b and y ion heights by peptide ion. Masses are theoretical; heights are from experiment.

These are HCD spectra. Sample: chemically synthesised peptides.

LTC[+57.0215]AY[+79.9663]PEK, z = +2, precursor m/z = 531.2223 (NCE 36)
373.208 <10000> (y3)
687.275 <4199> (y5)
616.238 <3201> (y4)
847.306 <3101> (y6)
948.353 <1801> (y7)
424.156 <1700> (y6^2)
147.113 <1500> (y1)
215.139 <1500> (b2)
276.155 <700> (y2)
474.680 <400> (y7^2)
375.170 <100> (b3)

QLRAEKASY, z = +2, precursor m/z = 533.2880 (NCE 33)
182.081 <10000> (y1)
269.113 <10000> (y2)
399.235 <7729> (b7^2)
726.426 <7271> (b6)
797.463 <7271> (b7)
442.751 <6362> (b8^2)
598.331 <4546> (b5)
468.245 <1818> (y4)
340.150 <909> (y3)
363.716 <909> (b6^2)
824.426 <909> (y7)
884.495 <909> (b8)

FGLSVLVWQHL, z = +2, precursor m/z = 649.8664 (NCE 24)
795.451 <10000> (y6)
583.299 <7202> (y4)
682.367 <6401> (y5)
981.552 <5400> (y8)
894.520 <2900> (y7)
269.161 <2600> (y2)
318.181 <2300> (b3)
205.097 <2000> (b2)
504.282 <1700> (b5)
405.213 <1400> (b4)
617.366 <1400> (b6)
397.219 <1200> (y3)
716.434 <1200> (b7)
1151.657 <900> (y10)
547.821 <800> (y9^2)
1094.636 <600> (y9)

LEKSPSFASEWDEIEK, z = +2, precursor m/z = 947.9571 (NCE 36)
458.261 <10000> (b4)
1437.653 <4900> (y12)
819.388 <4800> (y6)
1035.463 <4199> (y8)
243.134 <3701> (b2)
276.155 <3701> (y2)
1106.500 <3701> (y9)
518.282 <3501> (y4)
633.309 <3501> (y5)
948.431 <3101> (y7)
147.113 <2800> (y1)
371.229 <2300> (b3)
389.239 <2300> (y3)
1253.568 <2200> (y10)
1340.600 <1700> (y11)
1524.685 <1400> (y13)

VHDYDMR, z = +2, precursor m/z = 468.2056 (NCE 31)
306.159 <10000> (y2)
418.671 <8101> (y6^2)
699.277 <7598> (y5)
237.135 <3999> (b2)
584.250 <2100> (y4)
352.162 <800> (b3)
630.252 <800> (b5)
175.119 <700> (y1)
836.336 <700> (y6)
421.186 <200> (y3)

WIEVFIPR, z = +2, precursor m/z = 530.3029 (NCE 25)
760.435 <10000> (y6)
272.172 <7300> (y2)
532.324 <2600> (y4)
300.171 <2400> (b2)
631.393 <2300> (y5)
873.519 <1400> (y7)
429.213 <1100> (b3)
385.256 <600> (y3)
528.282 <300> (b4)
175.119 <100> (y1)
437.263 <100> (y7^2)

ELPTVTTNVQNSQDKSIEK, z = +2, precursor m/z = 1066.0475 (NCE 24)
944.984 <10000> (y17^2)
1591.792 <2000> (y14)
604.366 <1000> (y5)
1048.527 <1000> (y9)

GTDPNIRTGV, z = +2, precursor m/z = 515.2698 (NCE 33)
756.436 <10000> (y7)
378.722 <6299> (y7^2)
659.383 <3301> (y6)
432.257 <1899> (y4)
545.341 <1700> (y5)
871.463 <1500> (y8)
159.076 <900> (b2)
436.235 <500> (y8^2)
118.086 <300> (y1)
175.108 <300> (y2)
274.103 <300> (b3)
276.155 <300> (y3)
754.384 <300> (b7)
428.220 <100> (b8^2)